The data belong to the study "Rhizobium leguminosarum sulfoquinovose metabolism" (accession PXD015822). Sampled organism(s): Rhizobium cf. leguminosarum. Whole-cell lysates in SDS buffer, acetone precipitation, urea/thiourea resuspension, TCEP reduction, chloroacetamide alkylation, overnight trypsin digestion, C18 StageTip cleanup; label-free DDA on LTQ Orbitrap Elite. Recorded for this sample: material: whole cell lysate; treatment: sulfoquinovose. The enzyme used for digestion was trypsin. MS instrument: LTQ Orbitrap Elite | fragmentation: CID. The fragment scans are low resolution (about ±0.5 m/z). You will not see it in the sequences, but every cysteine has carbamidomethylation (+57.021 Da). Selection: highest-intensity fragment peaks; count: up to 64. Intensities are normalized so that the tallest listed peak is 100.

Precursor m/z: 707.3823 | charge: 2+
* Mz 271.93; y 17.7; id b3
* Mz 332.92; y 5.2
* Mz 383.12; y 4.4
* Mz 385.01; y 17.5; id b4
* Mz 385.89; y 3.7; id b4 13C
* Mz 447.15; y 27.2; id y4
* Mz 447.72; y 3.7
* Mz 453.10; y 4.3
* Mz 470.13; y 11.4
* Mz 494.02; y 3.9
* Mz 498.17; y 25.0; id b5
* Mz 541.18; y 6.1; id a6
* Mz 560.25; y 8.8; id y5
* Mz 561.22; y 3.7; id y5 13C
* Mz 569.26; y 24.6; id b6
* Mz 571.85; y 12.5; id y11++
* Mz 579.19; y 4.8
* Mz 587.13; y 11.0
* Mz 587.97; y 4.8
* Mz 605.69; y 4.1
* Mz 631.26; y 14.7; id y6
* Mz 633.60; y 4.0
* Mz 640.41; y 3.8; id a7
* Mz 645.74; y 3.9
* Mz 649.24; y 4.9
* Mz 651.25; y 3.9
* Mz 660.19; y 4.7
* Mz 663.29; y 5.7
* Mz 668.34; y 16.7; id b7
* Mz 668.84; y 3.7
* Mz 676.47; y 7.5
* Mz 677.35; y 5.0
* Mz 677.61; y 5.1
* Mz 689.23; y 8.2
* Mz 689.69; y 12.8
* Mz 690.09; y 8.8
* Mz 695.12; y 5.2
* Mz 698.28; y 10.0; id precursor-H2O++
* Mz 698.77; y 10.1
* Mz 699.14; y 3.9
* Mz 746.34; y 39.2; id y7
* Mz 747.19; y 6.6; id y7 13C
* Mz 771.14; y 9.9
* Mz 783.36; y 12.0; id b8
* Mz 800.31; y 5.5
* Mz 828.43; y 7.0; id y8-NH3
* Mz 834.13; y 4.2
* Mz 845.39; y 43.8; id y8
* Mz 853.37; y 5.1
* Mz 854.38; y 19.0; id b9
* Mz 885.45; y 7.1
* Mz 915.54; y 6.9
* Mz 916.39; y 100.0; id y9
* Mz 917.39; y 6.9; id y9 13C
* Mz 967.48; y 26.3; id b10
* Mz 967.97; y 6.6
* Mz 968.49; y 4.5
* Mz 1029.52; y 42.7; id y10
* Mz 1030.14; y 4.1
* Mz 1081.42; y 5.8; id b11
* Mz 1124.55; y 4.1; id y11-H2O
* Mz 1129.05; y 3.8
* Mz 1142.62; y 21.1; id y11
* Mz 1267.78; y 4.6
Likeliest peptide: DGVLIAVDAINDAK
Estimated confidence: almost certain, 99%
Molecular formula: C61H104N16O22
Bond coverage: 9 of 13
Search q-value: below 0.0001